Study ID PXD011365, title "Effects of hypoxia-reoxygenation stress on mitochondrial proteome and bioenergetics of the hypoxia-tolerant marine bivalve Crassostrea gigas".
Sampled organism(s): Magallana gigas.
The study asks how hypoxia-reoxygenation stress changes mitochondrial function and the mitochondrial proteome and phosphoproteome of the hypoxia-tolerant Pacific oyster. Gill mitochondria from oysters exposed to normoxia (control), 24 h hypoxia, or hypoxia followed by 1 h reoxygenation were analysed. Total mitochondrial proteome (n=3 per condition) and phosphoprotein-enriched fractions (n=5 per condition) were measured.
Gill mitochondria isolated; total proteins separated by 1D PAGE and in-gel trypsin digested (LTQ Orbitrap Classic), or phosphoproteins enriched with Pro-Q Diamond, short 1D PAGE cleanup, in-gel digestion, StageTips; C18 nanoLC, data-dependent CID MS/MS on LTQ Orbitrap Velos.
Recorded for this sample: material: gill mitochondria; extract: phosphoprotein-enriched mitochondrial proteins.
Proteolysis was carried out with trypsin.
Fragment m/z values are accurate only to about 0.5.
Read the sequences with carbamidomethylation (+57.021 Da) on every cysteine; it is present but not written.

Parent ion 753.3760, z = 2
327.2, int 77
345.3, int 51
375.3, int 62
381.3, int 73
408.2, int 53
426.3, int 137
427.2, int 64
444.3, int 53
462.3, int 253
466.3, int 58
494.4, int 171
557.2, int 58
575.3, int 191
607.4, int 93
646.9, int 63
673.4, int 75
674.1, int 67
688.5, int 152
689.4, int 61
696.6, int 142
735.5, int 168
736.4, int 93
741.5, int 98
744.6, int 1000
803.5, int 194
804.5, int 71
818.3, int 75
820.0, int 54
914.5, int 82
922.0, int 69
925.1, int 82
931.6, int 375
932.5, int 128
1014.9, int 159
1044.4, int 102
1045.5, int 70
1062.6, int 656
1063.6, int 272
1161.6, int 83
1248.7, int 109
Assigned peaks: 375.3 (y3 +LSR) | 462.3 (y4 +S) | 688.5 (y6 +LL) | 803.5 (y7 +D) | 931.6 (y8 +Q) | 466.3 (y8++) | 1062.6 (y9 +M) | 1161.6 (y10 +V) | 1248.7 (y11 +S) | 673.4 (y12++ +P) | 818.3 (b7) | 1044.4 (b9 +LL) | 914.5 (y8-NH3) | 327.2 (b3-H2O) | 426.3 (b4-H2O) | 557.2 (b5-H2O) | 575.3 (y5 or b5) | 744.6 (prec-H2O++) | 689.4 (y6 M+1) | 804.5 (y7 M+1) | 932.5 (y8 M+1) | 1063.6 (y9 M+1)
Possible identities:
  CPSVMQDLLSLSR	0.99
PTMs: only the fixed ones; Calculated monoisotopic mass: 1504.7378 Da; Precursor mass error: -0.2 ppm; Intensity explained: 72%; Backbone bonds with an ion: 9 of 12; Precursor neutral mass: 1504.737 Da; Residues the ladder does not order: L11-R13